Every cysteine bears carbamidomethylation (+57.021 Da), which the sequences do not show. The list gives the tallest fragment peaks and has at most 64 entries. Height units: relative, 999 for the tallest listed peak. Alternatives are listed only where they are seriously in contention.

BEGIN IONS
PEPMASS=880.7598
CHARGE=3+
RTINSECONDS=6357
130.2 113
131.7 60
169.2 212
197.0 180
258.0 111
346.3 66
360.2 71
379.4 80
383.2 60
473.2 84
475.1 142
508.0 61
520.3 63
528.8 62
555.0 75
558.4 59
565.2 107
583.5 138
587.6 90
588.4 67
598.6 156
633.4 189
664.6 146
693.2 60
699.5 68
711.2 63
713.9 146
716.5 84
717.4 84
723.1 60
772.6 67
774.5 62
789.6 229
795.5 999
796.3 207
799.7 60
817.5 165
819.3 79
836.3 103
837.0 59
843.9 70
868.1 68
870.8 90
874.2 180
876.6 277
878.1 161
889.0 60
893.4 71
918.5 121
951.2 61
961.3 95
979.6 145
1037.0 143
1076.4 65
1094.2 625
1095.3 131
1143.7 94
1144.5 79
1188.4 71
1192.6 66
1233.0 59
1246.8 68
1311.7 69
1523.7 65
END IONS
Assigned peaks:
520.3: y4
633.4: y5 +L
1311.7: y10
1523.7: y12 +LV
836.3: y13 2+ +F
1037.0: y17 2+
1094.2: y18 2+ +D
1143.7: y19 2+ +V
795.5: y20 3+ +P
258.0: b2 +WA
Interpretation: WAPVDDDGNFLVEEYEKLFTPR
Match confidence: very strong, 99%
Chemical formula: C122H174N28O38
Calculated monoisotopic mass: 2639.2544 Da
Error: +1.2 ppm
Intensity explained: 31%
Cleavages seen: 9 of 21
From protein: Cysteine desulfurase (sufS, A0A1S1NXI1)
Species: Methylorubrum extorquens
Measured neutral mass: 2639.258 Da
Order not fixed by the main ion series: W1-A2, D6-N9, L11-V12, E13-K17, F19-R22

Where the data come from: Sample: Methylorubrum extorquens PA1. Recorded for this sample: strain: PA1; material: bacterial cells. Proteins were proteolysed with trypsin. Mass spectrometer: Orbitrap Fusion. Fragmentation method: HCD. Fragment masses are of low resolution, good to about 0.5 m/z.